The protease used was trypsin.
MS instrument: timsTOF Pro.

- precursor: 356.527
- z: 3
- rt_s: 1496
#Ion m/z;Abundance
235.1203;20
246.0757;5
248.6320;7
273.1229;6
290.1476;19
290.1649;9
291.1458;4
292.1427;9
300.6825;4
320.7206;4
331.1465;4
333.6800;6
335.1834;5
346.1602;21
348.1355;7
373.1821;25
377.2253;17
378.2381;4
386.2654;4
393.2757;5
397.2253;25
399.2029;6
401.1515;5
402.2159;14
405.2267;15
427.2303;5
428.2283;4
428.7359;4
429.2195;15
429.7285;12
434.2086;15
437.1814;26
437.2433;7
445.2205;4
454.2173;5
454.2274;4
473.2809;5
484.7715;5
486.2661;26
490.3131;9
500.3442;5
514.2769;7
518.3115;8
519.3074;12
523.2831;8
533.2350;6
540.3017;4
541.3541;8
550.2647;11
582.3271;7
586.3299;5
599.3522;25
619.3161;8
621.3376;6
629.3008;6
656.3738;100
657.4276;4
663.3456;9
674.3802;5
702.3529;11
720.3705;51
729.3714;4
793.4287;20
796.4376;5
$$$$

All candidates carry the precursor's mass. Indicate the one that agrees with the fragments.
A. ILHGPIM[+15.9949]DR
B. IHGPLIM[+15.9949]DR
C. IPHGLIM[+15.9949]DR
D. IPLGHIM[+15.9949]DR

C, that is, IPHGLIM[+15.9949]DR. The number of matched b and y ions is 4 for A, 6 for B, 8 for C and 5 for D.

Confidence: 0.99
What each peak is: 273.1229 [y2-NH3], 290.1476 [y2], 292.1427 [internal PHG], 373.1821 [y3-CH4SO], 405.2267 [b4], 429.2195 [y7²⁺], 437.1814 [y3], 486.2661 [y4-CH4SO], 490.3131 [a5], 518.3115 [b5], 533.2350 [y4-NH3], 550.2647 [y4], 599.3522 [y5-CH4SO], 656.3738 [y6-CH4SO], 663.3456 [y5], 702.3529 [y6-H2O], 720.3705 [y6], 793.4287 [y7-CH4SO]